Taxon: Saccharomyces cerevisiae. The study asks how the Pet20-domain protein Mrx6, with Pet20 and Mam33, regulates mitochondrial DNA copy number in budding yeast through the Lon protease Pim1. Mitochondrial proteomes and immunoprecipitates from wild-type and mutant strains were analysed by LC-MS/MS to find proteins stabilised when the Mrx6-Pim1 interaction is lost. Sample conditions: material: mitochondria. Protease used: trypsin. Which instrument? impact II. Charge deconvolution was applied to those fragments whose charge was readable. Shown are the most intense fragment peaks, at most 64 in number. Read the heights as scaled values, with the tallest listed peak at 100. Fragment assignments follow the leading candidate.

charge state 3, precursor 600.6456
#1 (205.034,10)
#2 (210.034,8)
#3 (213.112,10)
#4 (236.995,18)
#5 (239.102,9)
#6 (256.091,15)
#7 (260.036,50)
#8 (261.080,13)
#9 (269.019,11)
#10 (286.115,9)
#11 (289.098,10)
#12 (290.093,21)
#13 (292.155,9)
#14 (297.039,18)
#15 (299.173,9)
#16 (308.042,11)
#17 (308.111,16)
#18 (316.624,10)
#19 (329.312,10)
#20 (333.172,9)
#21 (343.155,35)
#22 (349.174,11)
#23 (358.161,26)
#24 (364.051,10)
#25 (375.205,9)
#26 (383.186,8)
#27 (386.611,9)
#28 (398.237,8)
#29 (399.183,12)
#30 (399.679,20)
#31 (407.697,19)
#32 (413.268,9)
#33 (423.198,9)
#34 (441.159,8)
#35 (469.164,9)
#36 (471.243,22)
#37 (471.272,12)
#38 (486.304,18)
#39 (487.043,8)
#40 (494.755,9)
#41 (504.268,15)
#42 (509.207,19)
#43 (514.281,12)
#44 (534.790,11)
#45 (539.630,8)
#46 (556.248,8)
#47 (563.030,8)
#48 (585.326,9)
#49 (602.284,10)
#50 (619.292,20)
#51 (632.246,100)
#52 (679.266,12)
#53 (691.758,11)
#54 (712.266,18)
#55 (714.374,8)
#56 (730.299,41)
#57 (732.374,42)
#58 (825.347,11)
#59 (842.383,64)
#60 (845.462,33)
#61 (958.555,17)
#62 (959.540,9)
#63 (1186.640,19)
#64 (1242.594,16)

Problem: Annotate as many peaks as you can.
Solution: 504.268 (y4) | 619.292 (y5 +D) | 732.374 (y6 +I) | 845.462 (y7 +L) | 958.555 (y8 +I) | 289.098 (b2 +C(+57.02)Q) | 632.246 (b5 +TQN) | 842.383 (b7 +PL) | 714.374 (y6-H2O) | 471.272 (y8-NH3²⁺) | 712.266 (b6-NH3) | 825.347 (b7-NH3) | 358.161 (internal-IDE) | 471.243 (internal-LIDE)

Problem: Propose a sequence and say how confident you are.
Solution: C(+57.02)QTQNPLILIDEIDK (0.99)

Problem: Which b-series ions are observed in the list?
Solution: b2, b5 and b7.

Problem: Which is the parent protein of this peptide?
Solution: Lon protease homolog, mitochondrial (PIM1, P36775), residues 689 to 703.

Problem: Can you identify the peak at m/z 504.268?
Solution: m/z 504.268 corresponds to y4, i.e. the last 4 residues (EIDK), charge 1+.

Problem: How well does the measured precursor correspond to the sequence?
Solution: Against the calculated m/z of 600.6451, the error is +0.8 ppm.